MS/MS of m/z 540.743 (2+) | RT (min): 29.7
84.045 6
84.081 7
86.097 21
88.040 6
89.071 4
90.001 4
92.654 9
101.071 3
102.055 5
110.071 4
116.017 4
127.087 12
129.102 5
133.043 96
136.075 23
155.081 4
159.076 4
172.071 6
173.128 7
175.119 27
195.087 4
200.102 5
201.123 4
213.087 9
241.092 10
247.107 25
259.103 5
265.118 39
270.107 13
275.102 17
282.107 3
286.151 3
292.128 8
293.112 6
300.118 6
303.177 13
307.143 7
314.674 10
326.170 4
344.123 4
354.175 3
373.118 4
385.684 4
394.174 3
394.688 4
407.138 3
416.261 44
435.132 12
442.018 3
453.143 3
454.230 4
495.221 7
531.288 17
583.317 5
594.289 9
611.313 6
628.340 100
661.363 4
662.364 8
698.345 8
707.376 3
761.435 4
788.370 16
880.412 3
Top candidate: EYC[Carbamidomethyl]PDIQR
Reliability: 99%
Close rivals: none
PTMs: carbamidomethylation on C3
Calculated monoisotopic mass: 1079.4706 Da
Intensity explained: 69%
Organism: Sparus aurata
Identified fragments: imm(E-H2O) at 84.045, imm(L/I) at 86.097, imm(D) at 88.040, imm(Q) at 101.071, a1 at 102.055, imm(C(cam)) at 133.043, imm(Y) at 136.075, y1 at 175.119, int. PD at 213.087, a2 at 265.118, b2-H2O at 275.102, y2-NH3 at 286.151, b2 at 293.112, y2 at 303.177, y5^2 at 314.674, int. PDI at 326.170, int. C[Carbamidomethyl]PD at 373.118, y6-H2O^2 at 385.684, y6^2 at 394.688, y3 at 416.261, b3-H2O at 435.132, b3 at 453.143, int. PDIQ at 454.230, y4 at 531.288, y5-NH3 at 611.313, y5 at 628.340, y6 at 788.370

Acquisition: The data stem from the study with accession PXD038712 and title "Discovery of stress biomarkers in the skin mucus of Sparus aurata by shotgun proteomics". Sampled organism(s): Sparus aurata. Skin mucus diluted, solubilised with DTT/EDTA buffer, cleaned up with a 2D clean-up kit, SP3 preparation, trypsin/LysC digestion; nanoLC C18 (50 cm) on Q Exactive, positive DDA top-10 HCD. Experimental condition: material: skin mucus; treatment: hypoxia. The peptides come from proteins digested with trypsin. The measurements were made on Q Exactive.